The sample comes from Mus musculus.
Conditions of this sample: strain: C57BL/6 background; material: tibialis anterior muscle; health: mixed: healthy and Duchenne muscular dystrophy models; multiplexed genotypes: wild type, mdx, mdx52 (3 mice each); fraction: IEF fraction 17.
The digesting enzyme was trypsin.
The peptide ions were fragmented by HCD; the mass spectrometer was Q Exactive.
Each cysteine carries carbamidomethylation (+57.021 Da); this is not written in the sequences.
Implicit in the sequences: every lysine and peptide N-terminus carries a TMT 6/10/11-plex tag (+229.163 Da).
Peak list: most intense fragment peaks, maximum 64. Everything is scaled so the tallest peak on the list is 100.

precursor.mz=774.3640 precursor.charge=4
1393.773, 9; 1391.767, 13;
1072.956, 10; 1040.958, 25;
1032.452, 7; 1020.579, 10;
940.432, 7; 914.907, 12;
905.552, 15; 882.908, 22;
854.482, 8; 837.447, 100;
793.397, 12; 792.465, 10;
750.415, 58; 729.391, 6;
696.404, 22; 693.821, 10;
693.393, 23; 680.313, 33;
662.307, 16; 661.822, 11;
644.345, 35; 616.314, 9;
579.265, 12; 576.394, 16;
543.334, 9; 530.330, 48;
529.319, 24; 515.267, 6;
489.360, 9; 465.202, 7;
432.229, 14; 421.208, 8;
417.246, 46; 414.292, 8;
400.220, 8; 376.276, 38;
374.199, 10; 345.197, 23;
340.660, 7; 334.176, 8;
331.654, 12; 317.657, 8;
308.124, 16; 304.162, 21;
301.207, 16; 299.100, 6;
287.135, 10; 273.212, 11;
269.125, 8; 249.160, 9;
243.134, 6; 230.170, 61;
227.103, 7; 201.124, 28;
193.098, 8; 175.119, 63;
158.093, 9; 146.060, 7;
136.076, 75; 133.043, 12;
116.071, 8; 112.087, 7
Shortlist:
1. DSM(+15.99)TLCW(+3.99)SRPETDGGSDISGYIIER, probability 0.85
Calculated monoisotopic mass: 3093.4222 Da
Precursor mass error: +1.5 ppm
Bond coverage: 15 of 24
Protein match: Titin (Ttn, A2ASS6)
Position in protein: 27786-27810
Neutral mass: 3093.427 Da
Order not fixed by the main ion series: C6-R9, P10-D13, G14-D17
Ion assignments: 112.087 (imm R-NH3), 133.043 (imm C(cam)), 136.076 (imm Y), 158.093 (y1-NH3), 175.119 (y1), 201.124 (internal IS), 227.103 (internal PE), 230.170 (intact tag), 243.134 (internal IE), 287.135 (y2-NH3), 304.162 (y2), 308.124 (internal SGY), 334.176 (internal GYI), 345.197 (b1), 400.220 (y3-NH3), 417.246 (y3), 421.208 (internal ISGY), 432.229 (b2), 515.267 (b3-CH4SO), 530.330 (y4), 579.265 (b3), 616.314 (b4-CH4SO), 662.307 (b4-H2O), 680.313 (b4), 693.393 (y5), 693.821 (b9 2+), 750.415 (y6), 793.397 (b5), 837.447 (y7), 914.907 (b13 2+), 1072.956 (b17 2+)